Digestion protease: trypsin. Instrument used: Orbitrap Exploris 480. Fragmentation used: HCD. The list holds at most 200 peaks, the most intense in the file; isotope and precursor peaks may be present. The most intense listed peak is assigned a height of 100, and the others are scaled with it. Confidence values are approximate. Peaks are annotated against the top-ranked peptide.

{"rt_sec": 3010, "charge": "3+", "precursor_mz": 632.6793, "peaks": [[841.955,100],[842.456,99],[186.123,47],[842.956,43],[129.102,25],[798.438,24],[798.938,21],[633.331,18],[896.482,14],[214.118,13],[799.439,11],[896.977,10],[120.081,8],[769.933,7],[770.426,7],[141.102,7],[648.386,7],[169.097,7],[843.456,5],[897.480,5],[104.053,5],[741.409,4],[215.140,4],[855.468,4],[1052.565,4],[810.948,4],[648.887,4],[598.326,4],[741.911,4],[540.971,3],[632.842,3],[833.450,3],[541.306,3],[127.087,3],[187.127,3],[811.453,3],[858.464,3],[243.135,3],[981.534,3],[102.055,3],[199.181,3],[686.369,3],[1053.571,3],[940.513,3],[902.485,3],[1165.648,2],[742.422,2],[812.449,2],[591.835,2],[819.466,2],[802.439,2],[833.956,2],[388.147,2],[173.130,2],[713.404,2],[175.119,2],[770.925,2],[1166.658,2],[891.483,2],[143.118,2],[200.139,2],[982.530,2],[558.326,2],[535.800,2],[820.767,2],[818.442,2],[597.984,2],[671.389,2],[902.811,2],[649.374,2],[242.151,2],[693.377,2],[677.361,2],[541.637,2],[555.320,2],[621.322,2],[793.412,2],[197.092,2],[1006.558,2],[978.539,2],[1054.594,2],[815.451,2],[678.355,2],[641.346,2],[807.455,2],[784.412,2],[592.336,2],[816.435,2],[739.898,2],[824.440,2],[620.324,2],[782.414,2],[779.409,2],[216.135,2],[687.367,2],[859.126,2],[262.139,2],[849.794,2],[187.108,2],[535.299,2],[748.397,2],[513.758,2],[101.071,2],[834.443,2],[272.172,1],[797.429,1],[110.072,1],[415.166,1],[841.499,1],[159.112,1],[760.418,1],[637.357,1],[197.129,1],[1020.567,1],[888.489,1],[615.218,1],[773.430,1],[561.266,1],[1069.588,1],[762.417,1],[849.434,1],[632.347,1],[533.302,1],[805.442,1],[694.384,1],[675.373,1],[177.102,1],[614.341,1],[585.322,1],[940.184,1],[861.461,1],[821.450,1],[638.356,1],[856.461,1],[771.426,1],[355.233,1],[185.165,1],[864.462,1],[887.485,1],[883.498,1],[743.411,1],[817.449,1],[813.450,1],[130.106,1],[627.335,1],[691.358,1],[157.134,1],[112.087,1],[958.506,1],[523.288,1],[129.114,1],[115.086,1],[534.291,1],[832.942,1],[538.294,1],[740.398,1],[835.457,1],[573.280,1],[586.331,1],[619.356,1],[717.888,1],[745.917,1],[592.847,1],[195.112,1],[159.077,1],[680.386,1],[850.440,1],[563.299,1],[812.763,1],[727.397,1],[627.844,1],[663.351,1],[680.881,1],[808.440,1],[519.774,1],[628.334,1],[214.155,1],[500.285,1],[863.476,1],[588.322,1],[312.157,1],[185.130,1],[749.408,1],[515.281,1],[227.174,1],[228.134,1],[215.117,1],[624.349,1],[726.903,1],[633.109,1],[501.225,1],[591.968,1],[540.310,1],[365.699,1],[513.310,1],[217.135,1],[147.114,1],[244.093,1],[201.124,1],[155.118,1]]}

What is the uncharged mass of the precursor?
1895.016 Da, the result of (m/z minus 1.00728) times 3.

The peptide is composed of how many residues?
Residue count: 17.

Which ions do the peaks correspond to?
  175.119 y1
  272.172 y2
  1069.588 y8
  535.299 y8++
  591.835 y9++
  648.386 y10++
  741.409 y12++
  769.933 y13++
  798.438 y14++
  841.955 y15++
  891.483 y16++
  214.118 b2
  861.461 b16++
  671.389 y5-NH3
  981.534 y7-NH3
  1052.565 y8-NH3
  1165.648 y9-NH3
  832.942 y15-H2O++
  833.450 y15-NH3++
  197.092 b2-NH3
  186.123 a2
  157.134 LA-CO internal
  159.112 VS-CO internal
  169.097 VS-H2O internal
  185.130 LA internal
  187.108 VS internal
  199.181 LL-CO internal
  215.140 EL-CO internal
  227.174 LL internal
  243.135 EL internal
  244.093 GGE internal
  102.055 imm E
  112.087 imm R-NH3
  120.081 imm F
  129.114 imm R
  187.127 a2 13C
  535.800 y8++ 13C
  592.336 y9++ 13C
  648.887 y10++ 13C
  741.911 y12++ 13C
  798.938 y14++ 13C
  799.439 y14++ 13C2
  833.956 y15-NH3++ 13C
  842.456 y15++ 13C
  842.956 y15++ 13C2
  843.456 y15++ 13C3
  982.530 y7-NH3 13C
  1053.571 y8-NH3 13C
  1166.658 y9-NH3 13C

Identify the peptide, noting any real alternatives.
#1 NVSGGGELLAYFFRLPR (confidence 99%)

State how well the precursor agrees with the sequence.
The calculated m/z is 632.6757, so the error is +5.6 ppm.

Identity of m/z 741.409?
m/z 741.409 is due to y12++, that is, the last 12 residues (GELLAYFFRLPR), charge 2+.

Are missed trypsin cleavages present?
Missed cleavages: 1; C-terminal to R14.